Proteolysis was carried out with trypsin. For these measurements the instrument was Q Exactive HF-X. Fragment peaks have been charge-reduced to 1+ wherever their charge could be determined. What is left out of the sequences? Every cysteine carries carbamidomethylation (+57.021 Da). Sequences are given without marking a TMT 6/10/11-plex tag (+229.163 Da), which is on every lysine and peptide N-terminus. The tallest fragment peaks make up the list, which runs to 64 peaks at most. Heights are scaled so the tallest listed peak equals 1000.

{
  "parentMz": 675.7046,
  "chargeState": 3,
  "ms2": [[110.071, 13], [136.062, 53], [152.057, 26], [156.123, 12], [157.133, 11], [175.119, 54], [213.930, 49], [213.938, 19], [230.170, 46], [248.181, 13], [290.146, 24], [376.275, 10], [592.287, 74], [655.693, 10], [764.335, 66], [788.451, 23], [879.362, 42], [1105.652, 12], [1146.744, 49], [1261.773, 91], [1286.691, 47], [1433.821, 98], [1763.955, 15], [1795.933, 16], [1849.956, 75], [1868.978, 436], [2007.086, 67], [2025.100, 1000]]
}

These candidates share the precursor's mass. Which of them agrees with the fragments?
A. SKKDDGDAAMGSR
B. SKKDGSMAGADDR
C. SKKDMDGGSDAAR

Which one? A, SKKDDGDAAMGSR.

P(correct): 0.99
Assignments: 175.119 is y1, 592.287 is y6, 764.335 is y8, 879.362 is y9, 1146.744 is b4, 1261.773 is b5, 1433.821 is b7, 788.451 is b9^2, 1763.955 is b11, 2025.100 is p, 230.170 is whole tag